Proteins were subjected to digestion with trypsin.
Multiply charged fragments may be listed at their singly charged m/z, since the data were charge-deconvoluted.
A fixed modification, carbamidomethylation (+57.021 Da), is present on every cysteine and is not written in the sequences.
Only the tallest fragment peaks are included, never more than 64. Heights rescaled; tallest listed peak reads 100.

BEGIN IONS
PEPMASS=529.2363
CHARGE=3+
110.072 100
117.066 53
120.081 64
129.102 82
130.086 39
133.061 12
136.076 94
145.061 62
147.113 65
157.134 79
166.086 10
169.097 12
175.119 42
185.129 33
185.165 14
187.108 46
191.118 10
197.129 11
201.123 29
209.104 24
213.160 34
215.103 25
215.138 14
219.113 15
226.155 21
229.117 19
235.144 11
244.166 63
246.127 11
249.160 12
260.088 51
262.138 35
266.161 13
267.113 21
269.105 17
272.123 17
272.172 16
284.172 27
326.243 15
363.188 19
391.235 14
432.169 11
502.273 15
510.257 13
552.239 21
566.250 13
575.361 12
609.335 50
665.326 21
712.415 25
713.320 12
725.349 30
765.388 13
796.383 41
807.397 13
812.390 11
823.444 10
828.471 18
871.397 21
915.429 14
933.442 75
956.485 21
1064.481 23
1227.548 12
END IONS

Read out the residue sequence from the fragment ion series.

The 3+ precursor at m/z 529.2363 corresponds to a neutral mass of 1584.687 Da.

For the y series, read from the C-terminus and start from water plus a proton (19.018):
y1 147.113: +128.095 = K
y2 262.138: +115.025 = D
y3 363.188: +101.050 = T
y4 510.257: +147.069 = F
y6 725.349: +215.092 = maybe N + T, or Q + S; order not shown
y7 796.383: +71.034 = A
y8 933.442: +137.059 = H
y9 1064.481: +131.039 = M
y10 1227.548: +163.067 = Y
Last y -> MH+ (whole peptide): 358.15 = a gap of unknown composition

b series, N-terminal end first, starting from the mass of a proton (1.007):
b2 145.061: +144.054 = maybe G + S; order not shown
b3 260.088: +115.027 = D

b 260.088 plus y 1227.548 differs from the neutral mass plus two protons by 99.07 = V

These singly charged ions give only part of the sequence: [144.054]DVYMHA[215.092]FTDK.

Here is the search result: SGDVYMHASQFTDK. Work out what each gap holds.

SG accounts for the 144.054 gap (calc. 144.053).
SQ accounts for the 215.092 gap (calc. 215.091).
Peptide mass: 1584.688 Da (calculated).

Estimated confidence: firm, 99%
Ions assigned:
m/z 110.07: Imm-H
m/z 117.07: a2+
m/z 120.08: Imm-F
m/z 129.10: y1-H2O+
m/z 130.09: y1-NH3+
m/z 136.08: Imm-Y
m/z 145.06: b2+
m/z 147.11: y1+
m/z 187.11: int(DV-CO)
m/z 209.10: int(HA)
m/z 215.10: int(DV)
m/z 260.09: b3+
m/z 262.14: y2+
m/z 269.11: int(MH)
m/z 272.12: int(GDV)
m/z 363.19: y3+
m/z 432.17: int(YMH)
m/z 510.26: y4+
m/z 725.35: y6+
m/z 796.38: y7+
m/z 915.43: y8-H2O+
m/z 933.44: y8+
m/z 1064.48: y9+
m/z 1227.55: y10+